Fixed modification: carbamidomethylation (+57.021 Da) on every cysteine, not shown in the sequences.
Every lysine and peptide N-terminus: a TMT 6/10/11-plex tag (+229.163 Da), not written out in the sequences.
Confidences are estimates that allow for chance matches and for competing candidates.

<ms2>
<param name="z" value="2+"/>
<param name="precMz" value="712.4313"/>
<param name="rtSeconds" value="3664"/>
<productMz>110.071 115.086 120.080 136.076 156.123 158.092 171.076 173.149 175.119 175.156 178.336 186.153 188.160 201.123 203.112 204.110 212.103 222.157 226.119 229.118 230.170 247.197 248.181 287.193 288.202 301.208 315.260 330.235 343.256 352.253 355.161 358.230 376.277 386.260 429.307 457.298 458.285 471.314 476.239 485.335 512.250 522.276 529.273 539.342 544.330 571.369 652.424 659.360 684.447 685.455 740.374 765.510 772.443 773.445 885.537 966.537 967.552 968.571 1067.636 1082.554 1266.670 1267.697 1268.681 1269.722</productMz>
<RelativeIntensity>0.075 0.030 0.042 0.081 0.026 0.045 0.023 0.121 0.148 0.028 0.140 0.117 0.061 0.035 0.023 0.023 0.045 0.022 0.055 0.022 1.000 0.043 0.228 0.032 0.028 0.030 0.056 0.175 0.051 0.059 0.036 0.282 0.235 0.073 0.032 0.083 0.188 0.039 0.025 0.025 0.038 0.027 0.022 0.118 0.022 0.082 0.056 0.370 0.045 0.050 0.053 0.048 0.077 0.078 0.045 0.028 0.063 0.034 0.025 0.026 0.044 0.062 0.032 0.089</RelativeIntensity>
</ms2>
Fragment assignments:
  136.08 imm Y
  230.17 cleaved tag
  330.24 a1+
  358.23 b1+
  376.28 y1+
  429.31 a2+
  457.30 b2+
  539.34 y2+
  544.33 b3+
  652.42 y3+
  659.36 b4+
  765.51 y4+
  772.44 b5+
  773.45 b5+ isotope
  885.54 b6+
Rank 1: QVSDILYK (confidence 99%)
PTMs: only the fixed ones
Formula: C60[13C]8H112N12[15N]2O18
Theoretical neutral mass: 1422.8488 Da
Explained intensity: 50%
Cleavages seen: 7 of 7
From protein: Nebulin (NEB, P20929)
Residues: 1255-1262
Species: Homo sapiens
Observed mass: 1422.848 Da
Residues whose order the peaks leave open: none
Probable second peptide in the scan: IDIIPNPQER (2+, m/z 712.41): y1+ 175.12, b2+ 458.29, y4+ 529.27, b3+ 571.37, b4+ 684.45, y6+ 740.37, y8+ 966.54

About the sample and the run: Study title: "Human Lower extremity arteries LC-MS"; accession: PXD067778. Sample from Homo sapiens. Protease used: trypsin. Setup: TripleTOF 5600, HCD.